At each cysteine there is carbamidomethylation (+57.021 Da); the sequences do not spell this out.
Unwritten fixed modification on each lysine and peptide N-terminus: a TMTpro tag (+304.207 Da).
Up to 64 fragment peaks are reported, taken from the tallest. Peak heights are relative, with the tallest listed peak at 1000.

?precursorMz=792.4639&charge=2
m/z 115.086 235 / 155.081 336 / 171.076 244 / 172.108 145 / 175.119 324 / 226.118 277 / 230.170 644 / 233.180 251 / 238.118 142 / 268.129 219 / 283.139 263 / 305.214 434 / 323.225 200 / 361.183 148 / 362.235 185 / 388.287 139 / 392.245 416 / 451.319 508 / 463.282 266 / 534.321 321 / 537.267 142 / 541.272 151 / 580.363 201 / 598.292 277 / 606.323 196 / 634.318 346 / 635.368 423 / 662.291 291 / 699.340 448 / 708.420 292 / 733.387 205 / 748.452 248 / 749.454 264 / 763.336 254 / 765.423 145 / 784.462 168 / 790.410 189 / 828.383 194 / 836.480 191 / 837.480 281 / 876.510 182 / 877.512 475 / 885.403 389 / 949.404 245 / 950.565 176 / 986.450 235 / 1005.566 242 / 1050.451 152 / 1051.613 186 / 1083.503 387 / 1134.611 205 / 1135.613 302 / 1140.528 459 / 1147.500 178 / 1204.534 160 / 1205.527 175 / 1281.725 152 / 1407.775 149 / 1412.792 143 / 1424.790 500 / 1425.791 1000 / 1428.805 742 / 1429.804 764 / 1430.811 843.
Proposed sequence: SAATLQQEK
Posterior probability: 99%
Molecular formula: C56[13C]14H120N14[15N]4O22; Monoisotopic mass: 1582.9176 Da; Error: -2.7 ppm; Cleavages seen: 8 of 8; Protein's organism: Homo sapiens; Order taken from the database: none
Explained peaks:
451.32: y1
580.36: y2
708.42: y3
836.48: y4
392.25: b1
463.28: b2
534.32: b3
635.37: b4
748.45: b5
876.51: b6
305.21: cleaved tag

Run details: The sample derives from Homo sapiens. Digestion: trypsin. Setup: Orbitrap Exploris 480, HCD.